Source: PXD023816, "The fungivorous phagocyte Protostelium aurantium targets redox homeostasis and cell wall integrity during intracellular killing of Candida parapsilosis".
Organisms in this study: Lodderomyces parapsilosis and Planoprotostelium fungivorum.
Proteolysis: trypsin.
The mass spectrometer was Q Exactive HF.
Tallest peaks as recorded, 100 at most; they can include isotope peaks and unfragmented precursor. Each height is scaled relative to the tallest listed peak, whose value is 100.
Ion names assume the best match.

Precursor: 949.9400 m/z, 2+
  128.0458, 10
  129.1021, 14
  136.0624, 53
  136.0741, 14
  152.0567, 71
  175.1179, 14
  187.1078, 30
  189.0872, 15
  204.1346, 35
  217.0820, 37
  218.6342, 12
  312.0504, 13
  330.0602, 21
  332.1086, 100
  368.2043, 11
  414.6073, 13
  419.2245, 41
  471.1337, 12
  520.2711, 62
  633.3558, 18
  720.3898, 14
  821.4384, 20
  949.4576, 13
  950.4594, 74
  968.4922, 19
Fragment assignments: 129.1021 y1-H2O+, 187.1078 y2-NH3+, 189.0872 a2+, 204.1346 y2+, 217.0820 b2+, 332.1086 b3+, 419.2245 y4+, 520.2711 y5+, 633.3558 y6+, 720.3898 y7+, 821.4384 y8+, 968.4922 y9+
Putative IDs:
1) SEDVSNNGQFTSITSQGK - confident, 99%
Modifications: none | Theoretical neutral mass: 1897.8654 Da | Intensity explained: 55% | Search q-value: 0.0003 | Source protein: Glucose/sorbosone dehydrogenase domain-containing protein (PROFUN_12337, A0A2P6N9E8) | Position in protein: 395-412 | Measured neutral mass: 1897.865 Da | Order taken from the database: S1-E2, V4-Q9, S15-Q16, G17-K18